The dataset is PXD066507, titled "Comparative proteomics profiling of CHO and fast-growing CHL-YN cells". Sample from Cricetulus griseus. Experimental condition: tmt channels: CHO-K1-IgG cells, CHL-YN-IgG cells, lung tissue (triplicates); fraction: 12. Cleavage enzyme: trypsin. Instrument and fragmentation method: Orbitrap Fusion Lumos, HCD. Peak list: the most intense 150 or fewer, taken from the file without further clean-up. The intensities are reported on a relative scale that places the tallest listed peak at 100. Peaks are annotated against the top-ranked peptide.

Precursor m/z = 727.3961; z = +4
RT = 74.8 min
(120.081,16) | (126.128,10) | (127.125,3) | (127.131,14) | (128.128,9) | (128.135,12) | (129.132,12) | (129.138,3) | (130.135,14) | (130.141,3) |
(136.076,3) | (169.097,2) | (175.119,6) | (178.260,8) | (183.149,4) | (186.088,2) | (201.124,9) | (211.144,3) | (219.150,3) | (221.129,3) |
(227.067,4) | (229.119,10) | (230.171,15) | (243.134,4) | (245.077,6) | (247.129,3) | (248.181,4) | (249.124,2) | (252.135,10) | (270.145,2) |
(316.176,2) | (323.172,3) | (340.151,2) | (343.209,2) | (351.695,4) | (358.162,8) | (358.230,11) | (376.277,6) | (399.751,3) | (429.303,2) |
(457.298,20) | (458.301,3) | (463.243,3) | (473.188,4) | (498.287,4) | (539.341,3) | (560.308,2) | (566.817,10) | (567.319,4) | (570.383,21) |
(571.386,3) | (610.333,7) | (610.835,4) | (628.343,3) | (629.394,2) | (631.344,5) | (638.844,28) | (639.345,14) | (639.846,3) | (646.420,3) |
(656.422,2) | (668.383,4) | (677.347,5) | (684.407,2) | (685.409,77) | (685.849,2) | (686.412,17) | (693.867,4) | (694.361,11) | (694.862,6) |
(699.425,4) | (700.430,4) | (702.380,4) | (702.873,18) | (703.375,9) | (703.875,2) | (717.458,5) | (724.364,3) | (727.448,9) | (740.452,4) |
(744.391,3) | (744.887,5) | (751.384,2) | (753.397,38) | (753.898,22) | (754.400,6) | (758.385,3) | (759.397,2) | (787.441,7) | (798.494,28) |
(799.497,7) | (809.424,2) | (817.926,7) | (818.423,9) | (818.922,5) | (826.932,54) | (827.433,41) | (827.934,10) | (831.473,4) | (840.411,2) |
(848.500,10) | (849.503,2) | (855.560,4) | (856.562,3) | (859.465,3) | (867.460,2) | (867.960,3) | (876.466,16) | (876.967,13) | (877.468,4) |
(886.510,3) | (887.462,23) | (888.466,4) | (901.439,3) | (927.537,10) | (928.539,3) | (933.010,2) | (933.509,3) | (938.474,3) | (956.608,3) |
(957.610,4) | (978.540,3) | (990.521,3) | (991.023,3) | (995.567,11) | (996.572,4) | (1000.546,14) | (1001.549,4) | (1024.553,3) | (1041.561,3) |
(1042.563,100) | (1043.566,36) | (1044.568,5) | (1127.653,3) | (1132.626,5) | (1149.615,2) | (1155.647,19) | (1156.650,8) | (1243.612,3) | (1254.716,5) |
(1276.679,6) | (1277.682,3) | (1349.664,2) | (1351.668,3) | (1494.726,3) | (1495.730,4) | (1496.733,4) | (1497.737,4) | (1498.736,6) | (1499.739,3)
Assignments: 120.081 -> imm. F; 126.128 -> tag reporter; 127.125 -> tag reporter; 127.131 -> tag reporter; 128.128 -> tag reporter; 128.135 -> tag reporter; 129.132 -> tag reporter; 129.138 -> tag reporter; 130.135 -> tag reporter; 130.141 -> tag reporter; 175.119 -> y1; 186.088 -> internal QG; 201.124 -> internal LD-CO; 221.129 -> internal FT-CO; 227.067 -> internal ED-H2O; 229.119 -> internal LD; 230.171 -> intact tag; 243.134 -> internal LE; 245.077 -> internal ED; 249.124 -> internal FT; 340.151 -> internal DLE-H2O; 358.162 -> internal DLE; 358.230 -> b1; 429.303 -> a2; 457.298 -> b2; 458.301 -> b2 isotope; 473.188 -> internal DLED; 498.287 -> y6^2+; 566.817 -> y7^2+; 567.319 -> y7^2+ isotope; 570.383 -> b3; 571.386 -> b3 isotope; 610.333 -> y8^2+; 610.835 -> y8^2+ isotope; 629.394 -> y3-NH3; 638.844 -> y9^2+; 639.345 -> y9^2+ isotope; 639.846 -> y9^2+ 2nd isotope; 646.420 -> y3; 668.383 -> b4-NH3; 685.409 -> b4; 686.412 -> b4 isotope; 693.867 -> y10-H2O^2+; 694.361 -> y10-NH3^2+; 694.862 -> y10-NH3^2+ isotope; 702.873 -> y10^2+; 703.375 -> y10^2+ isotope; 703.875 -> y10^2+ 2nd isotope; 717.458 -> y4; 744.391 -> y11-H2O^2+; 744.887 -> y11-NH3^2+; 753.397 -> y11^2+; 753.898 -> y11^2+ isotope; 754.400 -> y11^2+ 2nd isotope; 798.494 -> b5; 799.497 -> b5 isotope; 817.926 -> y12-H2O^2+; 818.423 -> y12-NH3^2+; 818.922 -> y12-NH3^2+ isotope; 826.932 -> y12^2+; 827.433 -> y12^2+ isotope; 827.934 -> y12^2+ 2nd isotope; 831.473 -> y5-NH3; 848.500 -> y5; 849.503 -> y5 isotope; 867.460 -> y13-H2O^2+; 867.960 -> y13-H2O^2+ isotope; 876.466 -> y13^2+; 876.967 -> y13^2+ isotope; 877.468 -> y13^2+ 2nd isotope; 927.537 -> b6; 928.539 -> b6 isotope; 933.010 -> y14^2+; 933.509 -> y14^2+ isotope; 978.540 -> y6-NH3; 990.521 -> y15^2+; 991.023 -> y15^2+ isotope; 995.567 -> y6; 996.572 -> y6 isotope; 1024.553 -> b7-H2O; 1042.563 -> b7; 1043.566 -> b7 isotope; 1044.568 -> b7 2nd isotope; 1127.653 -> a8; 1132.626 -> y7; 1155.647 -> b8; 1156.650 -> b8 isotope; 1254.716 -> b9; 1276.679 -> y9; 1277.682 -> y9 isotope
Interpretation: (tmt)-QVLDLEDLVFTQGSHFMANK(tmt)R [very strong]
Modified residues: a TMT 6/10/11-plex tag on the N-terminus and a TMT 6/10/11-plex tag on K20
Calculated monoisotopic mass: 2905.5526 Da
Mass error: +0.9 ppm
Bonds covered: 19 of 20
Order taken from the database: N19-K20